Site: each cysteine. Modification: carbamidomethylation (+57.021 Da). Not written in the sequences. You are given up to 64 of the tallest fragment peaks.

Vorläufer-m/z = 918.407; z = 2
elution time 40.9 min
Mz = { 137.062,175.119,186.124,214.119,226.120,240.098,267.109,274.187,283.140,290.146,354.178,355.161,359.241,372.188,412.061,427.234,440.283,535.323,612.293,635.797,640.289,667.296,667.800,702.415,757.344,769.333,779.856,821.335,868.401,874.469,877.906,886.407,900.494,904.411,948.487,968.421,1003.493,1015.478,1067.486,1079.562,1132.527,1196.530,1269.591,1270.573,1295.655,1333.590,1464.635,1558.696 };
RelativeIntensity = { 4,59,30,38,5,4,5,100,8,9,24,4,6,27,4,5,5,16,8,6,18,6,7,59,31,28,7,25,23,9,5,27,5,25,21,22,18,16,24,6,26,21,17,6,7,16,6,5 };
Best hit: NVSAMHEVFPM[+15.9949]GTEDR - confident, 99%
Modified residues: oxidation on M11
Formula: C76H118N22O27S2
Calculated mass: 1834.7978 Da
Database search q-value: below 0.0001
Protein match: Long-chain-fatty-acid--CoA ligase (MXAN_2536, Q1D9B8)
Position in protein: 197-212
Species: Myxococcus xanthus
Residues the ladder does not order: N1-V2, S3-A4, P10-E14
Labelled peaks: y1 (175.12), y2 (290.15), y7 (821.34), y8 (968.42), y9 (1067.49), y10 (1196.53), y11 (1333.59), y11^2+ (667.30), y12 (1464.64), b2 (214.12), b4 (372.19), b6 (640.29), b7 (769.33), b8 (868.40), b9 (1015.48), y9-CH4SO (1003.49), y10-CH4SO (1132.53), y11-CH4SO (1269.59), y14-CH4SO (1558.70), b3-H2O (283.14), b4-H2O (354.18), b4-NH3 (355.16), a2 (186.12), a6 (612.29), parent-CH4SO^2+ (886.41), int HE (267.11), y11^2+ isotope (667.80)

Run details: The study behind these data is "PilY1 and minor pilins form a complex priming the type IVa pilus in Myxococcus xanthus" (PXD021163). The material is from Myxococcus xanthus DK 1622. Sample conditions: strain: DK1622 derivative. Protease: trypsin. What were the spectra measured on? Q Exactive.